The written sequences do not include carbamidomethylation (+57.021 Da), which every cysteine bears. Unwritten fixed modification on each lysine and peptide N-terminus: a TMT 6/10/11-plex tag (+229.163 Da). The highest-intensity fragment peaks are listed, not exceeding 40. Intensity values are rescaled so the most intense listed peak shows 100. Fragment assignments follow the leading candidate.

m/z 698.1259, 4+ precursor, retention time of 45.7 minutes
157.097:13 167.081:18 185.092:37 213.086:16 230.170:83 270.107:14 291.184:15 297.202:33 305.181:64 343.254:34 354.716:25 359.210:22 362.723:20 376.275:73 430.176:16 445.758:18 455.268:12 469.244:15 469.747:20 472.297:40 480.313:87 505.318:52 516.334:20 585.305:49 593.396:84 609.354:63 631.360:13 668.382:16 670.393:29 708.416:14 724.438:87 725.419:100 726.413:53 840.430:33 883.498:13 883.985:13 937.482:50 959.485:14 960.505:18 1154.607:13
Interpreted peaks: 230.17: cleaved tag, 305.18: b3^2, 343.25: b1, 354.72: b4^2, 376.28: y1, 472.30: b2, 516.33: y3-64, 609.35: b3, 631.36: y4-64
ID: LEHVVEEEKVDISEDGM[Oxidation]K, good
Modifications: oxidation on M17
Elemental formula: C112[13C]12H204N25[15N]3O41S
Theoretical neutral mass: 2788.4773 Da
Precursor error: -1.0 ppm
Protein match: Replication factor C subunit 5 (RFC5, P40937)
Protein positions: 186-203
Organism: Homo sapiens
Residues the ladder does not order: V5-M17

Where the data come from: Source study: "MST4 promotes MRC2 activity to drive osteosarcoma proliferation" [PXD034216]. Sample species: Homo sapiens. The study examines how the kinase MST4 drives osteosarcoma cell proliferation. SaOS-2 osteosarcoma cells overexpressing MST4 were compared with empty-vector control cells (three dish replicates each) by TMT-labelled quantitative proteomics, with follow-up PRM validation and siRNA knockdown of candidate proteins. Sample details: strain: SaOS-2; material: osteosarcoma cells; tmt mix: MST4 overexpression and empty vector control, three replicates each. Cleaved with trypsin. Spectra were recorded on Orbitrap Fusion using HCD fragmentation.